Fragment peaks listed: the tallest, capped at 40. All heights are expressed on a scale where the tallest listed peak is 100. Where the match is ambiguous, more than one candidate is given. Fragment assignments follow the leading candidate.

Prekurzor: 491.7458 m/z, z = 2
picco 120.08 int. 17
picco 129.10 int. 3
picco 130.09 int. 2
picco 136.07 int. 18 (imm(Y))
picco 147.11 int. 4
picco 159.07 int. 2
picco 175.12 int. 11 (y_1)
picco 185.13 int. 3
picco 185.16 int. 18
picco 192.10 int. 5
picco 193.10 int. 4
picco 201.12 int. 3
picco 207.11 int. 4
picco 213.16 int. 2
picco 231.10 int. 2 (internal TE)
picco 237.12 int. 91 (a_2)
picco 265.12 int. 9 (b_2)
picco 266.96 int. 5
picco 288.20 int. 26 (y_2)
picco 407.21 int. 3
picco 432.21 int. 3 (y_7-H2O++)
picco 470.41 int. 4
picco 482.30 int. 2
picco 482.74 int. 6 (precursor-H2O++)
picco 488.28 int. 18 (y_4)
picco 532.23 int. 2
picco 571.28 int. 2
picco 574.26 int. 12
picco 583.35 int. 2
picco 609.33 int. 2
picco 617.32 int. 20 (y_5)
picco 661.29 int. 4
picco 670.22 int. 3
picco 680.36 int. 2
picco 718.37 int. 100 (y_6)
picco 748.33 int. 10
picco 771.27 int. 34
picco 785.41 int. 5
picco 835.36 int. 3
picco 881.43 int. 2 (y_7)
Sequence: TYTEAEIR [99%]
Error: +0.3 ppm
Intensity explained: 65%
Cleavages seen: 6 of 7
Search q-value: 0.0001
Order taken from the database: A5-E6

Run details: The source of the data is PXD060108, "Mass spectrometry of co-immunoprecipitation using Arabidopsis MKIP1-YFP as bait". Organism of origin: Arabidopsis thaliana. Experimental condition: strain: Col-0; extract: anti-YFP co-immunoprecipitate. Cleavage enzyme: trypsin. Analysis was carried out on Q Exactive. Processing: isotope clusters collapsed and converted to charge 1; other peaks left as measured.